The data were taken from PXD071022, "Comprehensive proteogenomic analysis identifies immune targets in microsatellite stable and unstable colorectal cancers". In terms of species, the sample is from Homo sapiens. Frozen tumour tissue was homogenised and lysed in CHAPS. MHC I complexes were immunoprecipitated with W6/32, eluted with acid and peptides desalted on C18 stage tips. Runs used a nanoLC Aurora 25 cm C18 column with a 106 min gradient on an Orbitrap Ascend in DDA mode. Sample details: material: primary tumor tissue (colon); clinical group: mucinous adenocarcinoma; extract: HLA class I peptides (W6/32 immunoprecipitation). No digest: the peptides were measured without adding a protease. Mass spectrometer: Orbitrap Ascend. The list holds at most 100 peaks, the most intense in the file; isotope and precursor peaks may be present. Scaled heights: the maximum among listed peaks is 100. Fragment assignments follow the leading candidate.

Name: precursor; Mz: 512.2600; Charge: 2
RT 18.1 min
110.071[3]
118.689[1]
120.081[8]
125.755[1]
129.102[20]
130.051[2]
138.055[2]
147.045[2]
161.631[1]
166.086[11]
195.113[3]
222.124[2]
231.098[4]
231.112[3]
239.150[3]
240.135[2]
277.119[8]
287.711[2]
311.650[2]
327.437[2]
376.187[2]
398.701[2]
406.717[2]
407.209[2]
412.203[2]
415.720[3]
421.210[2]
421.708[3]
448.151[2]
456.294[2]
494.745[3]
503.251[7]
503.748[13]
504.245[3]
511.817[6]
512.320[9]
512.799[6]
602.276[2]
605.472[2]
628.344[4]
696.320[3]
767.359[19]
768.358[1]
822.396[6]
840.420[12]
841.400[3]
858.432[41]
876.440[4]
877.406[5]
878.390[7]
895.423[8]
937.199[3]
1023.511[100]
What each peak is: imm F 120.081, y1 166.086, internal TE 231.098, b2-H2O 239.150, b2-NH3 240.135, y2-H2O 277.119, b8-NH3++ 421.210, b4 456.294, prec-H2O++ 503.251, prec-NH3++ 503.748, prec-NH3++ isotope 504.245, b6 628.344, y6 696.320, y7 767.359, y7 isotope 768.358, b8-H2O 840.420, b8-NH3 841.400, b8 858.432, y8-H2O 877.406, y8-NH3 878.390, y8 895.423, prec 1023.511
Possible peptides:
- KQAKGDTEF, high, 99%
Chemical formula: C44H70N12O16 | Theoretical neutral mass: 1022.5033 Da | Error: +2.1 ppm | Explained intensity: 72% | Backbone bonds with an ion: 6 of 8 | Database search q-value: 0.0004 | Source protein: Calcyclin-binding protein (CACYBP, Q9HB71) | Position in protein: 220-228 | Neutral mass: 1022.505 Da | Stretches of unproven order: G5-D6, T7-E8